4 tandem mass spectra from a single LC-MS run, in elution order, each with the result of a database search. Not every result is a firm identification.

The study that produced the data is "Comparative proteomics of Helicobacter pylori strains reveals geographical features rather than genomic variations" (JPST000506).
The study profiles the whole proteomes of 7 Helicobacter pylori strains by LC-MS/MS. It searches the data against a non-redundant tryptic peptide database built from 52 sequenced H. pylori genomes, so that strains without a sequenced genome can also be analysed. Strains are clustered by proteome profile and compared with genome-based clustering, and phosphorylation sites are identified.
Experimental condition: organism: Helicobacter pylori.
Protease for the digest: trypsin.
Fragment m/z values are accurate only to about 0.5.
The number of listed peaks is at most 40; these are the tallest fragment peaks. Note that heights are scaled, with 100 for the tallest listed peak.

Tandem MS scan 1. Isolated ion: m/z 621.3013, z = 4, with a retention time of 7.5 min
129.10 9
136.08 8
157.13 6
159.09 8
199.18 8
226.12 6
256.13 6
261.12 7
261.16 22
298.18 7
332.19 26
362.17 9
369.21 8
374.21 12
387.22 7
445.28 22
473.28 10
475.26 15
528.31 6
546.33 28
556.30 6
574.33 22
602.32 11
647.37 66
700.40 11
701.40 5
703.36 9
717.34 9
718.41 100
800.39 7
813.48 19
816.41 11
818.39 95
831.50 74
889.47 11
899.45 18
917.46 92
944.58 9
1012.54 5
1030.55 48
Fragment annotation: y4 475.26, y5 546.33, y8 917.46, y14(2+) 818.39, b10 1030.55, b13(2+) 718.41, y1-H2O 129.10, y5-H2O 528.31, y8-H2O 899.45, y12-H2O(2+) 717.34, b10-H2O 1012.54, imm(Y) 136.08
Proposed peptide: GMPLQM(+15.99)DGALNYQEFSHAKVTK as its M+1 isotope
P(correct): 15%
Other contenders: GM(+15.99)PLQMDGALNYQEFSHAKVTK as its M+1 isotope (confidence 10%); GM(+15.99)PLQMDGALN(+0.98)YQEFSHAKVTK (confidence 10%); GM(+15.99)PLQ(+0.98)MDGALNYQEFSHAKVTK (confidence 5%)

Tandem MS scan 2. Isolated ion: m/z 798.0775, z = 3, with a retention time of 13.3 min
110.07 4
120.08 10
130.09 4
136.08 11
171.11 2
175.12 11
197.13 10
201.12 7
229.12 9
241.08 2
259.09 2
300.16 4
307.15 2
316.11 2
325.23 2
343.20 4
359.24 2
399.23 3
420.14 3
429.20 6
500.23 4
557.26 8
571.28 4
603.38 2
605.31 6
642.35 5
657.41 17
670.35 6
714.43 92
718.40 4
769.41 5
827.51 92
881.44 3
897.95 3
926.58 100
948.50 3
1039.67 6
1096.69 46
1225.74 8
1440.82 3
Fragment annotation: y2 307.15, y3 420.14, y5 605.31, y6 718.40, b2 229.12, b3 300.16, b4 399.23, y1-NH3 130.09, a2 201.12, imm(Y) 136.08
Proposed peptide: EVAVLGGGDTAVEEAIYLANIC(+57.02)K
P(correct): 90%

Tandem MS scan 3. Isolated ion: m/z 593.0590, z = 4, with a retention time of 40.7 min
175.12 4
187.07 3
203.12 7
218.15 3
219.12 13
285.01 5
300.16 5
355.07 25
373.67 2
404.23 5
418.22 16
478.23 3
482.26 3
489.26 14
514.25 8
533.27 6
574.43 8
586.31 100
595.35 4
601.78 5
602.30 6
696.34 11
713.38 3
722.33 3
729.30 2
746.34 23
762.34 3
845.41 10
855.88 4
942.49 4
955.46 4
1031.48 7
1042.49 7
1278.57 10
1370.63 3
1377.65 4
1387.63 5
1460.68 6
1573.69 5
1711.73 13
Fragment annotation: y5(2+) 285.01, y9 955.46, y9(2+) 478.23, y10 1042.49, b7 713.38, b9 942.49, y2-NH3 187.07, y3-NH3 300.16, b7-NH3 696.34
Proposed peptide: VGGKEEITQVATISANSDHNIGK as its M+1 isotope
P(correct): 90%

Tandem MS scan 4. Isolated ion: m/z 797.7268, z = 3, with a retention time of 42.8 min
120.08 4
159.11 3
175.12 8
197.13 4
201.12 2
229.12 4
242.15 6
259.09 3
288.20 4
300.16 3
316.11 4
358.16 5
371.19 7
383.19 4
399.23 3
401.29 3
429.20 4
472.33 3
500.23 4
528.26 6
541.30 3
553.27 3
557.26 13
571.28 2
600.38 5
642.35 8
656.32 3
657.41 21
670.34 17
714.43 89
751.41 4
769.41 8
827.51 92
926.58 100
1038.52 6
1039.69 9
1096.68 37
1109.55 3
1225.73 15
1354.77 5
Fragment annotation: y1 175.12, y2 288.20, y6 751.41, y9 1038.52, y10 1109.55, y3-H2O 371.19, b5-H2O 472.33, a2 159.11, imm(F) 120.08
Proposed peptide: SVDMGFFSGIQLAGETFQSTLR
P(correct): 25%
Other contenders: ANQGTQN(+0.98)APTLEEKNYQKAER (confidence 15%); ANQGTQNAPTLEEKNYQKAER as its M+1 isotope (confidence 5%)